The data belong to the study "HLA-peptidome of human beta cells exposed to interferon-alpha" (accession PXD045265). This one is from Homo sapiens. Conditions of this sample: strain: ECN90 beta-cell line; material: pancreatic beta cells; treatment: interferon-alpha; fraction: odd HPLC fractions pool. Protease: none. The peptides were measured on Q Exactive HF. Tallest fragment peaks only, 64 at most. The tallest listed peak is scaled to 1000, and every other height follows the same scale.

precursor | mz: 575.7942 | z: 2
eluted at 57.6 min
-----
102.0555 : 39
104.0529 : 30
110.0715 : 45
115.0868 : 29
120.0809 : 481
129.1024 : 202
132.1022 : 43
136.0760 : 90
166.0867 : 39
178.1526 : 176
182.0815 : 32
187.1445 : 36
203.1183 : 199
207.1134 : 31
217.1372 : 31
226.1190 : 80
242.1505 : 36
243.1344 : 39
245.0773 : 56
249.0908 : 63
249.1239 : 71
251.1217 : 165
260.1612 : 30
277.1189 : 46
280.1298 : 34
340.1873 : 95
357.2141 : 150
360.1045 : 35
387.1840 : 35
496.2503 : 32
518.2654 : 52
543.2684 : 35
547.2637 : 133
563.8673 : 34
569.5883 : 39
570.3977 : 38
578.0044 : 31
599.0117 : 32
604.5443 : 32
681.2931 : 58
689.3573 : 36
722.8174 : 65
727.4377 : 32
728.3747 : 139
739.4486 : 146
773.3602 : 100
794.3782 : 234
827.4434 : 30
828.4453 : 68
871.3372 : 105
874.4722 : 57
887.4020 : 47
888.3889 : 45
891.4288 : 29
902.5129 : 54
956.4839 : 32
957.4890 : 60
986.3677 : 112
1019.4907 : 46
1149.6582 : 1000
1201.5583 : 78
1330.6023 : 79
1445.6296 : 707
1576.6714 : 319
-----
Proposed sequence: FEM(+15.99)KELPQL
Certainty: 0.99
PTMs: oxidation on M3
Molecular formula: C52H83N11O16S
Theoretical neutral mass: 1149.5740 Da
Precursor error: -0.1 ppm
Bond coverage: 6 of 8
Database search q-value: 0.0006
Source protein: E3 ubiquitin-protein ligase UBR4 (UBR4, Q5T4S7)
Protein positions: 44-52
Residues the ladder does not order: F1-E2, K4-E5
Ion assignments:
102.0555,imm E
104.0529,imm M
120.0809,imm F
132.1022,y1+
242.1505,y2-H2O+
243.1344,y2-NH3+
249.1239,a2+
260.1612,y2+
277.1189,b2+
340.1873,y3-NH3+
357.2141,y3+
518.2654,M(+15.99)KEL internal
681.2931,b5+
727.4377,y6+
794.3782,b6+
874.4722,y7+
891.4288,b7+
1019.4907,b8+